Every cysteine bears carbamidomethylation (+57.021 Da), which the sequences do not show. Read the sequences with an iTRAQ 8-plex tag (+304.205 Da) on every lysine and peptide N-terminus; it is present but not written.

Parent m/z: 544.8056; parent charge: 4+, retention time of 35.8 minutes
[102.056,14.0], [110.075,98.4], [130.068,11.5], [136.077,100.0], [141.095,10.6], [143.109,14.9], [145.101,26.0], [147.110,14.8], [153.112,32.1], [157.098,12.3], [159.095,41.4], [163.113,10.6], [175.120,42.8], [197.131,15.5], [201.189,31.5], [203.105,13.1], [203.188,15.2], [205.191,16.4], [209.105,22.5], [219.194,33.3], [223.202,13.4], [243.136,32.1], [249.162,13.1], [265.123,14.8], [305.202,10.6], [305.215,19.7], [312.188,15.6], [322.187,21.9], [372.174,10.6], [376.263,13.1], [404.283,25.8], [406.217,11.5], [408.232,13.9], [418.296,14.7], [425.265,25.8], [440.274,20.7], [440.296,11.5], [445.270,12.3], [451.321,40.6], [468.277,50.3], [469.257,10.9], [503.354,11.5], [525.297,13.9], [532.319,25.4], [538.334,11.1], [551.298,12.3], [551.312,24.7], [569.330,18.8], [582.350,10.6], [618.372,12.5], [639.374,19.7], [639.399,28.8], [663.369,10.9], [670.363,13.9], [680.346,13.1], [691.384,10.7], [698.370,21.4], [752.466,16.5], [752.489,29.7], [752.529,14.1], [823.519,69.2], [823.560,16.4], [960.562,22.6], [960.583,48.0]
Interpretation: YTELEYIHALTLLHR 99%
Formula: C94[13C]7H158N25[15N]O27 | Theoretical neutral mass: 2175.1995 Da | Error: -2.8 ppm | Intensity explained: 43% | Cleavages seen: 9 of 14 | Measured neutral mass: 2175.193 Da
Fragment matches: 175.120 -> y1; 425.265 -> y3; 639.399 -> y5; 752.489 -> y6; 823.519 -> y7; 960.583 -> y8; 468.277 -> b1; 569.330 -> b2; 698.370 -> b3; 408.232 -> y3-NH3; 551.312 -> b2-H2O; 322.187 -> int. IHA; 102.056 -> imm. E; 110.075 -> imm. H; 136.077 -> imm. Y; 305.215 -> tag ion

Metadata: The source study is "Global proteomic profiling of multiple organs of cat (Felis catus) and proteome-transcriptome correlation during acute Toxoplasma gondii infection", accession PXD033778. Sampled organism(s): Felis catus. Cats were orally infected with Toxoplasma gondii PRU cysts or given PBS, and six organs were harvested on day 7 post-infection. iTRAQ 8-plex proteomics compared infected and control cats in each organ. Sample details: time: 7 days post-infection. The peptides result from digestion with trypsin. These spectra were measured on TripleTOF 5600.